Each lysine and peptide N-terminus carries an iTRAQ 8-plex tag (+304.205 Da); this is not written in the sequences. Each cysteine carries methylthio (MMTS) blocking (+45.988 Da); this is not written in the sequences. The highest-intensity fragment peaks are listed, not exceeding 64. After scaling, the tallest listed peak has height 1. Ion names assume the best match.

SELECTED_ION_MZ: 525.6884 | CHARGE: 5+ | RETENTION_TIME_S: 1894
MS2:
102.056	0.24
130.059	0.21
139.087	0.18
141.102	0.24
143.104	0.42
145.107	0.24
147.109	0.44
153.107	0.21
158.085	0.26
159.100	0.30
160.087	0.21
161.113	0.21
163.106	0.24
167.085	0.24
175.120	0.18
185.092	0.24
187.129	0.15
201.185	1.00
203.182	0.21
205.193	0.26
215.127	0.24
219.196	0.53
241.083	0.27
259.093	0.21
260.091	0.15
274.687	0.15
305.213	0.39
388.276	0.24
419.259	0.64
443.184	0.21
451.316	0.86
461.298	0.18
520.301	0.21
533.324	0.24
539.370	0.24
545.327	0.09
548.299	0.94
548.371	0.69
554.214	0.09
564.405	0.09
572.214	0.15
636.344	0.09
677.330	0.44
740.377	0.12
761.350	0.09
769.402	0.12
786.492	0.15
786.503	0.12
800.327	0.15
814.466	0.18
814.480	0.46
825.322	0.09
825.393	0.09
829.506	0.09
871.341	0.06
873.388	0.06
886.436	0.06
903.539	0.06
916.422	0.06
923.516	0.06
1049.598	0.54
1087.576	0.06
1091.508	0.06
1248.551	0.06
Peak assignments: 548.299 -> b2 | 451.316 -> y1 | 548.371 -> y2 | 419.259 -> b1 | 677.330 -> b3 | 305.213 -> tag ion | 102.056 -> Imm-E | 539.370 -> y4²⁺ | 520.301 -> a2 | 274.687 -> y2²⁺ | 1087.576 -> b14²⁺ | 1248.551 -> b8
Candidate: NEEPSEEEIDAPKPK [0.99]
Elemental formula: C93[13C]21H186N27[15N]3O39 | Monoisotopic mass: 2623.4109 Da | Precursor mass error: -2.0 ppm | Matched intensity: 31% | Backbone bonds with an ion: 7 of 14 | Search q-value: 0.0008 | Protein: Nucleolar RNA helicase 2 (DDX21, Q9NR30) | Species: Homo sapiens | Residues the ladder does not order: P4-E8, I9-A11, P12-K13

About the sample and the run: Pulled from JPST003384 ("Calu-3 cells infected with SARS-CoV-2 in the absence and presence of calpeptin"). Derived from Homo sapiens. Sample details: strain: Calu-3; material: cells. Proteolysis: trypsin. The instrument was TripleTOF 5600.